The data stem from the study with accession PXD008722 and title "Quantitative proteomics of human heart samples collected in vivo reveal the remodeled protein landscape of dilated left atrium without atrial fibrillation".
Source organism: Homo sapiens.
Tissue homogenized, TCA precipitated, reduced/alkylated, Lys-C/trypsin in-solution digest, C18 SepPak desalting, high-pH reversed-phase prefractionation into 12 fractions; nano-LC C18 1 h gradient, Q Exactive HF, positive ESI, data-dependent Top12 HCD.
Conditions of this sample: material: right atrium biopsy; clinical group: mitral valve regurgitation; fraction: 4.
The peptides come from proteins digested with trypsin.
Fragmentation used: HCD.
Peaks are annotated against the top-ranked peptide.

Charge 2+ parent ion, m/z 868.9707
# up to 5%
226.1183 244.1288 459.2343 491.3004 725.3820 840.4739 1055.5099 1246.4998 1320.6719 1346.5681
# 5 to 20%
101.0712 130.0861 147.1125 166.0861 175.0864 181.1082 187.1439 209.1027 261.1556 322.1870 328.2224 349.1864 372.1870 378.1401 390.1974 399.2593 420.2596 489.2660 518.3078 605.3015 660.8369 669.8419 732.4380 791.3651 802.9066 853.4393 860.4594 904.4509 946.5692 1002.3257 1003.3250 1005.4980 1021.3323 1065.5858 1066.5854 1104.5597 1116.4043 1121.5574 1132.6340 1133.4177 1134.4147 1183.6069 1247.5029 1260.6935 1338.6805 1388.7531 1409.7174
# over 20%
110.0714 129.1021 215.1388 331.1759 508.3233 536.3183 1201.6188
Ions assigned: y(1) +K = 147.1125 | y(2) +W(+15.99) = 349.1864 | y(4) +QQ = 605.3015 | y(6) +GE = 791.3651 | y(7) +L = 904.4509 | y(8) +T = 1005.4980 | y(9) +V = 1104.5597 | y(10) +P = 1201.6188 | y(11) +H = 1338.6805 | y(11)^2+ = 669.8419 | y(12) +A = 1409.7174 | b(2) +TL = 215.1388 | b(3) +L = 328.2224 | b(4) +A = 399.2593 | b(5) +H = 536.3183 | b(7) +PV = 732.4380 | b(9) +TL = 946.5692 | b(11) +GE = 1132.6340 | b(12) +Q = 1260.6935 | b(13) +Q = 1388.7531 | y(1)-18 = 129.1021 | y(1)-17 = 130.0861 | y(2)-18 = 331.1759 | y(3)-18 = 459.2343 | y(10)-18 = 1183.6069 | y(11)-18 = 1320.6719 | y(11)-18^2+ = 660.8369 | b(5)-18 = 518.3078 | a(2) = 187.1439 | a(5) = 508.3233 | parent-17^2+ = 860.4594 | AH-28 internal = 181.1082 | AH internal = 209.1027 | LAH internal = 322.1870 | immonium Q = 101.0712 | immonium H = 110.0714
Proposed sequence: TLLAHPVTLGEQQW(+15.99)K (confidence 90%)
Mods: oxidation on W14; Error: +0.6 ppm; Matched intensity: 73%; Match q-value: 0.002; Protein's organism: Homo sapiens; Order not fixed by the main ion series: T1-L2, G10-E11